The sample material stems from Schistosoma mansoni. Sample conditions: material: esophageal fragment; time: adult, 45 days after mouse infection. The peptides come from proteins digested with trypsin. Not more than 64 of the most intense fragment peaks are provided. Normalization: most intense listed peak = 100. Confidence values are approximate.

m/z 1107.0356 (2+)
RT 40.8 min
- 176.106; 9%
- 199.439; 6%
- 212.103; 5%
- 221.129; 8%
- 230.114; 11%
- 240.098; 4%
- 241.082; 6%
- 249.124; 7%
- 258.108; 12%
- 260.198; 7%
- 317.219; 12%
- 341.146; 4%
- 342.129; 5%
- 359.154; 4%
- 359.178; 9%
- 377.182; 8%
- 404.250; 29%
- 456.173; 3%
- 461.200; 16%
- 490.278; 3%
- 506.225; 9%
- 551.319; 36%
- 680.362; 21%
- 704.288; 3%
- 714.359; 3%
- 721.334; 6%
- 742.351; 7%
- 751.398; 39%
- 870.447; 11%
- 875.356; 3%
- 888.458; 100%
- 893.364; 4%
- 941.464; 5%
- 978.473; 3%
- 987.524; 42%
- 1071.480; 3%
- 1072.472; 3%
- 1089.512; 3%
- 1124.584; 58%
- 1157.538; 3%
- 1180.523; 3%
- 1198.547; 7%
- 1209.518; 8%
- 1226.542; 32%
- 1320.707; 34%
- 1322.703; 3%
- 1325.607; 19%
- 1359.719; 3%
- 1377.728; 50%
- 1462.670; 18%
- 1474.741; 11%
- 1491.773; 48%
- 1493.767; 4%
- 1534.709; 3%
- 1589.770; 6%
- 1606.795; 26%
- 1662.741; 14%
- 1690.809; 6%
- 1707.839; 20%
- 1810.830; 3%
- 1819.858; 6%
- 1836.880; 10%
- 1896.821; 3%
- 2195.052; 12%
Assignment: FTQETDNGPVHVHAEFSGLK
Confidence in the match: 0.99
PTMs: none
Molecular formula: C98H145N27O32
Precursor mass error: +0.8 ppm
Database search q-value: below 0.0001
Measured neutral mass: 2212.057 Da
Residues the ladder does not order: F1-T2, P9-V10, L19-K20
Annotation:
212.103	internal TQ-H2O
221.129	a2
230.114	internal TQ
240.098	internal QE-H2O
249.124	b2
258.108	internal QE
260.198	y2
317.219	y3
341.146	internal TQE-H2O
359.154	internal TQE
377.182	b3
404.250	y4
506.225	b4
551.319	y5
680.362	y6
704.288	b6-H2O
751.398	y7
870.447	y8-H2O
875.356	b8-H2O
888.458	y8
893.364	b8
987.524	y9
1071.480	b10-H2O
1124.584	y10
1198.547	a11
1209.518	b11-NH3
1226.542	b11
1320.707	y12
1325.607	b12
1359.719	y13-H2O
1377.728	y13
1462.670	b13
1474.741	y14-NH3
1491.773	y14
1589.770	y15-NH3
1606.795	y15
1662.741	b15
1690.809	y16-NH3
1707.839	y16
1819.858	y17-NH3
1836.880	y17